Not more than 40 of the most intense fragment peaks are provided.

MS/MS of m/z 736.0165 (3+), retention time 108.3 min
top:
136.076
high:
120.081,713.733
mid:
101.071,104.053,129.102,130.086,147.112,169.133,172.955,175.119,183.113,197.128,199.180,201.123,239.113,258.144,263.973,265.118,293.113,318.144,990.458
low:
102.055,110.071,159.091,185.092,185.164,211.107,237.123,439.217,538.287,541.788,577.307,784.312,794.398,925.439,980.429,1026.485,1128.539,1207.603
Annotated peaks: 136.076: imm(Y); 120.081: imm(F); 129.102: y1-H2O; 293.113: int YE; 265.118: int TY; 130.086: y1-NH3; 201.123: int VT; 169.133: int PV-CO; 104.053: imm(M); 318.144: b3-H2O; 147.112: y1; 183.113: int VT-H2O; 197.128: int PV; 101.071: imm(Q); 258.144: y2-H2O; 794.398: y6; 439.217: y3; 980.429: b9; 925.439: y7; 102.055: imm(E); 538.287: y4; 1026.485: y8; 237.123: int TY-CO; 211.107: y3-H2O^2+; 784.312: b7
Peptide candidates:
#1 ATYEGFDPVVTTMQQVYEK	90%
Formula: C99H148N22O33S
Mass error: -1.0 ppm
Matched intensity: 68%
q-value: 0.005
Protein: Rab GDP dissociation inhibitor (bma-gdi-1, A0A0H5S9N2)

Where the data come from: Sample: Brugia malayi. Sample details: material: microfilariae; time: microfilariae; treatment: PNGase F deglycosylation in 18O water; extract: total tryptic peptides (no enrichment). Digestion protease: trypsin. MS/MS on Q Exactive, fragmentation by HCD.